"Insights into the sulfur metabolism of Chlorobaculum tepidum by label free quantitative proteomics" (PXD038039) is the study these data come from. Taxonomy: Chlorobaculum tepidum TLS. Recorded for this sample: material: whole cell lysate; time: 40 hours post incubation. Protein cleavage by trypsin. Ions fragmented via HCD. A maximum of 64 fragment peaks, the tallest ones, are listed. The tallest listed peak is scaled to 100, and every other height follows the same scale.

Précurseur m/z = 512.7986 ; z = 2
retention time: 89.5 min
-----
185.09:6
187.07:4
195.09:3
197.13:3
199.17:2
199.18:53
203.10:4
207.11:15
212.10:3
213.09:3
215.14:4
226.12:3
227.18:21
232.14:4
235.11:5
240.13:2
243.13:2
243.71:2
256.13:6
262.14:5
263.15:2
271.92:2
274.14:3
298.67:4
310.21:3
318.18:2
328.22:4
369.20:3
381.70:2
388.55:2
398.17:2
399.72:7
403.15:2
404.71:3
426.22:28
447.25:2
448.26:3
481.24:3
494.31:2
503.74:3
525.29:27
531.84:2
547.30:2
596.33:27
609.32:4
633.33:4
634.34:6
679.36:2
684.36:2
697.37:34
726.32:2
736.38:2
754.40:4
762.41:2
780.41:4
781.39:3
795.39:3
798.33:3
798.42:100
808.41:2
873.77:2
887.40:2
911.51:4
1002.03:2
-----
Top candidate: LITTAVGHGR, firm, 99%
Chemical formula: C44H77N15O13; Error: +0.1 ppm; Explained intensity: 76%; Bond coverage: 8 of 9; Neutral mass: 1023.583 Da; Termini: one end was not made by the enzyme
Fragment annotation:
y2: 232.14
y3: 369.20
y4: 426.22
y5: 525.29
y5²⁺: 263.15
y6: 596.33
y6²⁺: 298.67
y7: 697.37
y8: 798.42
y8²⁺: 399.72
y9: 911.51
b2: 227.18
b3: 328.22
y7-H2O: 679.36
y8-H2O: 780.41
y8-NH3: 781.39
y9-H2O²⁺: 447.25
b3-H2O: 310.21
a2: 199.18
internal TT-H2O: 185.09
internal GH: 195.09
internal IT-H2O: 197.13
internal TT: 203.10
internal IT: 215.14
internal TTA-H2O: 256.13
internal TTA: 274.14